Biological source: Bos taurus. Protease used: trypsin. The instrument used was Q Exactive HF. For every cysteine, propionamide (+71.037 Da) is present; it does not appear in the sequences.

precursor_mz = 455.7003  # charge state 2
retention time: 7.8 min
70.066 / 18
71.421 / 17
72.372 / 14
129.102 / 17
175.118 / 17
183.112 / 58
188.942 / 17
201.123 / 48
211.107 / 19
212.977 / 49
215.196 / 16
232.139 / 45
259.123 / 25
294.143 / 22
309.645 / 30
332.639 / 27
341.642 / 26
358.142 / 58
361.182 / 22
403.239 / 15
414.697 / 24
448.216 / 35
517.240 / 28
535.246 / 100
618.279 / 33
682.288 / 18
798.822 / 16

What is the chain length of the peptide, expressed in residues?
Length: 8 residues.

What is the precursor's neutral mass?
909.386 Da = 2 × (m/z − 1.00728).

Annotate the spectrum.
175.118: y1+ +R; 232.139: y2+ +G; 361.182: y3+ +E; 448.216: y4+ +S; 535.246: y5+ +S; 682.288: y6+ +M[+15.9949]; 341.642: y6++; 517.240: y5-H2O+; 259.123: y5-H2O++; 618.279: y6-CH4SO+; 309.645: y6-CH4SO++; 332.639: y6-H2O++; 211.107: b2-H2O+; 358.142: b3-H2O+; 201.123: a2+

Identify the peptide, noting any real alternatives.
EVM[+15.9949]SSEGR (0.99)

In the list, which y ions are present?
y1, y2, y3, y4, y5 and y6.